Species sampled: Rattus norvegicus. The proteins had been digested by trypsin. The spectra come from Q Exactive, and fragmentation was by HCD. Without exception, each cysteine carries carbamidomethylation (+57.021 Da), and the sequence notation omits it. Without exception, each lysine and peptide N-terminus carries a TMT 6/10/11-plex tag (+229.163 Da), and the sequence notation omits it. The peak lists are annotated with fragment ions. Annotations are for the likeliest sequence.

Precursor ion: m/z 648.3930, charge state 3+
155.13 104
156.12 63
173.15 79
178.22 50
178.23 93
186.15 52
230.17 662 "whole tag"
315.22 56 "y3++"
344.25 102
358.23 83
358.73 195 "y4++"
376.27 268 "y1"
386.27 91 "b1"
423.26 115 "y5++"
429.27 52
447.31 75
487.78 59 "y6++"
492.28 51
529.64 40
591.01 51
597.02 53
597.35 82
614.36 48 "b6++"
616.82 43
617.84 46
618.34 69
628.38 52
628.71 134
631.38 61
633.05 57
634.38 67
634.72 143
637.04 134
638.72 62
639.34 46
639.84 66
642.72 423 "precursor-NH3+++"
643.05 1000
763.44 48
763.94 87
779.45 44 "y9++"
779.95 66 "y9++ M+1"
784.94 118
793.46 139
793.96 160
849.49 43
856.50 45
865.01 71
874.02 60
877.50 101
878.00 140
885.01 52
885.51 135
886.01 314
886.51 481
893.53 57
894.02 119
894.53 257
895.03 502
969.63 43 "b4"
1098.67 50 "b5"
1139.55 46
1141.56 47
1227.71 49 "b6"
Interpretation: RKPEEESPRK
ID confidence: very strong, 99%
Formula: C76[13C]12H150N21[15N]3O24
Calculated monoisotopic mass: 1942.1568 Da
Backbone bonds with an ion: 6 of 9
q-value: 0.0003
Protein match: Nuclear autoantigenic sperm protein (Nasp, Q66HD3)
Protein's organism: Rattus norvegicus
Precursor neutral mass: 1942.157 Da
Residues whose order the peaks leave open: K2-E4, P8-R9